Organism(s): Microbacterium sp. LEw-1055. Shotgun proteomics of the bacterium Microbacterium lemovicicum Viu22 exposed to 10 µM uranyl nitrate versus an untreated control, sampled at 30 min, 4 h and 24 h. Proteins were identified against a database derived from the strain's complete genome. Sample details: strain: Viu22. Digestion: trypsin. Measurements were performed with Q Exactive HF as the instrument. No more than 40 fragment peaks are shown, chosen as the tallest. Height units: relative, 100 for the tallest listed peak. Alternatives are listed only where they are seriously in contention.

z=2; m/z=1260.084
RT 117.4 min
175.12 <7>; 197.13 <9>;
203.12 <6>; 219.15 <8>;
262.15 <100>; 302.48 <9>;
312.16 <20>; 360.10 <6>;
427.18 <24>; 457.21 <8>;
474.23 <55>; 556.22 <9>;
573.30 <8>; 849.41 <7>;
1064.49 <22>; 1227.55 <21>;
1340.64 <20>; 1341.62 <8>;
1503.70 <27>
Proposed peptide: FVDPVDDEVYLYSQFEVPDSR
Estimated confidence: 90%
Elemental formula: C115H163N25O39
Cleavages seen: 9 of 20
Order taken from the database: F1-V9, S13-Q14, F15-E16, P18-D19
Ions assigned:
175.12,y1
197.13,int. PV
219.15,a2
262.15,y2
312.16,int. VDP
360.10,int. DDE
427.18,int. DPVD
457.21,y4-NH3
474.23,y4
556.22,int. PVDDE
573.30,y5
849.41,y7
1064.49,y9
1227.55,y10
1340.64,y11
1503.70,y12